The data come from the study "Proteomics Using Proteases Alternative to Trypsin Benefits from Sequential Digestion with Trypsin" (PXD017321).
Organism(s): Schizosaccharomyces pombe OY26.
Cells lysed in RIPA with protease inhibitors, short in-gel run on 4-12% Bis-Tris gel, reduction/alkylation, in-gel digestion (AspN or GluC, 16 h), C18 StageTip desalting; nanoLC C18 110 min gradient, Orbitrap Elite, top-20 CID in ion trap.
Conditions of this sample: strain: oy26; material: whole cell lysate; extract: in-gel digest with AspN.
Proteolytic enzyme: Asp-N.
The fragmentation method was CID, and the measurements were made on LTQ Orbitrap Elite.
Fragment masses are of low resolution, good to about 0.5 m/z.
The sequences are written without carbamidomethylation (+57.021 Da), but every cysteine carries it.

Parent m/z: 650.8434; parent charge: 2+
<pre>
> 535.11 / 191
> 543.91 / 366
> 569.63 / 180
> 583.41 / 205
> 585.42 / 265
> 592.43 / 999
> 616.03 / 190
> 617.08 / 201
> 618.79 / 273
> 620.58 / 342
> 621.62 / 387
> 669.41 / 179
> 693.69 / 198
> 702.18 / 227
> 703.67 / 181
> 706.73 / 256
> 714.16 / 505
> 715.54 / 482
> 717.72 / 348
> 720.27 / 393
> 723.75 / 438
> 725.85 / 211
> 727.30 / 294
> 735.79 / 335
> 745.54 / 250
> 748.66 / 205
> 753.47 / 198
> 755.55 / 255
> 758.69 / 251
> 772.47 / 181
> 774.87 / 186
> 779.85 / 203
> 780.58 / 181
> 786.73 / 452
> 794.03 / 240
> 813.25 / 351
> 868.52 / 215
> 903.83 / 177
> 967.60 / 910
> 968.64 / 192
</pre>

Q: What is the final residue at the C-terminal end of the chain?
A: Valine [V].

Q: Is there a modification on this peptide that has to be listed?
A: No.

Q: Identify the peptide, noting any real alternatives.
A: DVWKEPLVDTV - high, 98%

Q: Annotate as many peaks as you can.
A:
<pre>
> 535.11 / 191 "?"
> 543.91 / 366 "y9 2+"
> 569.63 / 180 "?"
> 583.41 / 205 "?"
> 585.42 / 265 "?"
> 592.43 / 999 "?"
> 616.03 / 190 "?"
> 617.08 / 201 "?"
> 618.79 / 273 "?"
> 620.58 / 342 "?"
> 621.62 / 387 "?"
> 669.41 / 179 "?"
> 693.69 / 198 "?"
> 702.18 / 227 "?"
> 703.67 / 181 "?"
> 706.73 / 256 "?"
> 714.16 / 505 "?"
> 715.54 / 482 "?"
> 717.72 / 348 "?"
> 720.27 / 393 "?"
> 723.75 / 438 "?"
> 725.85 / 211 "?"
> 727.30 / 294 "?"
> 735.79 / 335 "?"
> 745.54 / 250 "?"
> 748.66 / 205 "?"
> 753.47 / 198 "?"
> 755.55 / 255 "b6"
> 758.69 / 251 "?"
> 772.47 / 181 "y7"
> 774.87 / 186 "?"
> 779.85 / 203 "?"
> 780.58 / 181 "?"
> 786.73 / 452 "?"
> 794.03 / 240 "?"
> 813.25 / 351 "?"
> 868.52 / 215 "b7"
> 903.83 / 177 "?"
> 967.60 / 910 "b8"
> 968.64 / 192 "b8 isotope"
</pre>

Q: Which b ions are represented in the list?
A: b6, b7 and b8.

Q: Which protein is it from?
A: Protein arginine N-methyltransferase 1 (rmt1, Q9URX7), residues 196 to 206.

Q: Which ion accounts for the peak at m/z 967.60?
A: The peak at m/z 967.60 belongs to b8, i.e. the first 8 residues (DVWKEPLV), charge 1+.